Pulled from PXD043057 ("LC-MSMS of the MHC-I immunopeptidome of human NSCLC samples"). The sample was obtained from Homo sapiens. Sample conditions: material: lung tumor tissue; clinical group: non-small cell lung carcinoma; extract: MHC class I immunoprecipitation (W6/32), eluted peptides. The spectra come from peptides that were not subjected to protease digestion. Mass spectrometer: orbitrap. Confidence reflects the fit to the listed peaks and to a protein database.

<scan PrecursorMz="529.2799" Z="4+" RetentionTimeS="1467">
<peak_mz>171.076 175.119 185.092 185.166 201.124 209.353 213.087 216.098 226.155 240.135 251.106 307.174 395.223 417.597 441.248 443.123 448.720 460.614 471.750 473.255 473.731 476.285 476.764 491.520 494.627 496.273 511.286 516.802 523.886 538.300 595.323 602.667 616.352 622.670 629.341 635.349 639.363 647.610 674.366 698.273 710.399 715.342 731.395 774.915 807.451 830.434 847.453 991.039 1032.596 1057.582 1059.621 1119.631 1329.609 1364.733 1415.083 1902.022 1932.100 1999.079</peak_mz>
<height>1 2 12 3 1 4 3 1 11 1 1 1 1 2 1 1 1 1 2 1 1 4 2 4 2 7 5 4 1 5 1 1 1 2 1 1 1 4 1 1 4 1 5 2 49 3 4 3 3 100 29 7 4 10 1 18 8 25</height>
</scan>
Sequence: DPPKQSPGSTSPKPPHTLSR
Conf.: 99%
Other contenders: n/a
Monoisotopic mass: 2113.0916 Da; Error: -0.5 ppm; Share of listed intensity explained: 47%; Cleavages seen: 12 of 19; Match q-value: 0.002; Species: Homo sapiens
Fragment annotation:
  807.45 y(7)
  1999.08 y(19)
  1902.02 y(18)
  185.09 a(2)
  226.16 int(PK)
  1364.73 y(13)
  1119.63 y(10)
  731.40 y(14) 2+
  538.30 int(PPKQS)
  710.40 y(6)
  476.29 y(4)
  516.80 y(9) 2+
  213.09 b(2)
  830.43 y(16)-NH3 2+
  1032.60 y(9)
  991.04 y(19)-H2O 2+
  774.92 y(15) 2+
  175.12 y(1)
  307.17 y(5) 2+
  635.35 int(PPKQSP)
  395.22 y(7)-H2O 2+
  595.32 int(PKQSPG)
  201.12 int(LS)
  216.10 int(QS)
  441.25 int(PKQS)